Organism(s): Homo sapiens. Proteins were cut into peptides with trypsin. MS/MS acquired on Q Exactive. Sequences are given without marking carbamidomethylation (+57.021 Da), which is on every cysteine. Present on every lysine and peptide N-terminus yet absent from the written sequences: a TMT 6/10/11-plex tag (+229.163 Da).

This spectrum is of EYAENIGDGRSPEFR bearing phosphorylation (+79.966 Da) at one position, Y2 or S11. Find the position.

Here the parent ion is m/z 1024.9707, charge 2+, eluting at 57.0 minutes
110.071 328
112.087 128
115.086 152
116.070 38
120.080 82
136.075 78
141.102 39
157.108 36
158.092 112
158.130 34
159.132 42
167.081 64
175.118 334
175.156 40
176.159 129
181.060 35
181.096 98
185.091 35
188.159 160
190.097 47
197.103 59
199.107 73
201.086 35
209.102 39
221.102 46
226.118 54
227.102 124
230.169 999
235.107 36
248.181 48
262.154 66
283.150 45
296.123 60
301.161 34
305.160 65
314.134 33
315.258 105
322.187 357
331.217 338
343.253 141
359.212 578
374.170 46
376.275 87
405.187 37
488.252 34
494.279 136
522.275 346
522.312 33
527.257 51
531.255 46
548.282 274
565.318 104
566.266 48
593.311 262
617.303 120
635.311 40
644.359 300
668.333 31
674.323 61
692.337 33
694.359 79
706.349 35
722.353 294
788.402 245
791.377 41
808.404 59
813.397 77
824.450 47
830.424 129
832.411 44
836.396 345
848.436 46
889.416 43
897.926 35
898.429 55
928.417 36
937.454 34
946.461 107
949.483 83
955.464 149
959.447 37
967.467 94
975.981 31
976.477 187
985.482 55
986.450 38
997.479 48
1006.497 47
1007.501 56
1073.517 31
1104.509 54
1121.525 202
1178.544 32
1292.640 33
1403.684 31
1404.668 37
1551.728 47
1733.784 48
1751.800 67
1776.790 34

It sits on S11: EYAENIGDGRS(+79.97)PEFR. Modification at S11 explains b2 at 522.275, b4 at 722.353 and b5 at 836.396; modification at Y2 does not.

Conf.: confident
Peak identities:
- y1 +R, 175.118
- y2 +F, 322.187
- y4 +PE, 548.282
- b1 +E, 359.212
- b2 +Y, 522.275
- b3 +A, 593.311
- b4 +E, 722.353
- b5 +N, 836.396
- b6 +I, 949.483
- b7 +G, 1006.497
- b8 +D, 1121.525
- b9 +G, 1178.544
- y1-H2O, 157.108
- y1-NH3, 158.092
- y2-NH3, 305.160
- y4-NH3, 531.255
- y5-H3PO4, 617.303
- y7-H3PO4, 830.424
- b8-NH3, 1104.509
- a1, 331.217
- a2, 494.279
- a3, 565.318
- a4, 694.359
- a5, 808.404
- precursor-H3PO4²⁺, 975.981
- internal PE-CO, 199.107
- internal AE, 201.086
- internal PE, 227.102
- internal YA, 235.107
- internal PEF, 374.170
- immonium R-NH3, 112.087
- immonium F, 120.080
- immonium Y, 136.075
- tag ion, 230.169
- b7+i, 1007.501